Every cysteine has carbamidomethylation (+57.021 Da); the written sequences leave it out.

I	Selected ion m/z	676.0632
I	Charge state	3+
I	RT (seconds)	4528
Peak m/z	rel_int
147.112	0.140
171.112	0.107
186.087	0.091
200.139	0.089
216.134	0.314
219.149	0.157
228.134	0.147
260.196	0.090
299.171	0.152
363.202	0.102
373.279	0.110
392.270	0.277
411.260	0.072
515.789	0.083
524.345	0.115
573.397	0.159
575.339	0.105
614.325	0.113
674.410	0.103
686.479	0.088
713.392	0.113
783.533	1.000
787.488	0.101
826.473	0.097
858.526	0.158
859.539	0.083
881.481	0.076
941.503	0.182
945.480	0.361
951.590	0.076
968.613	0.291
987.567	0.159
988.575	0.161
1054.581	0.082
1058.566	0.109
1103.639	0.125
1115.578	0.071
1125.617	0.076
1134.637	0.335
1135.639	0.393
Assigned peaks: 147.11 y1; 260.20 y2; 373.28 y3; 573.40 y5; 686.48 y6; 783.53 y7; 392.27 y7++; 968.61 y9; 200.14 b2; 945.48 b11; 1058.57 b12; 1115.58 b13; 951.59 y9-NH3; 881.48 b11-CH4SO; 171.11 VA internal; 186.09 GQ internal; 228.13 GGI internal; 299.17 IGQ internal; 411.26 PLSL internal; 524.35 PLSLL internal
Interpretation: AKVAVM(+15.99)GASGGIGQPLSLLLK
Probability correct: 99%
Close rivals: n/a
Chemical formula: C90H160N24O26S | Theoretical neutral mass: 2025.1656 Da | Explained intensity: 54% | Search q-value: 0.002 | Taxon: Nasonia vitripennis | Neutral mass: 2025.168 Da | Cleavage: one end was not made by the enzyme

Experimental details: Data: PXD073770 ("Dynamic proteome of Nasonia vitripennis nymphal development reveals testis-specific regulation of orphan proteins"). This one is from Nasonia vitripennis. For digestion, trypsin was used. The peptides were measured on Q Exactive HF.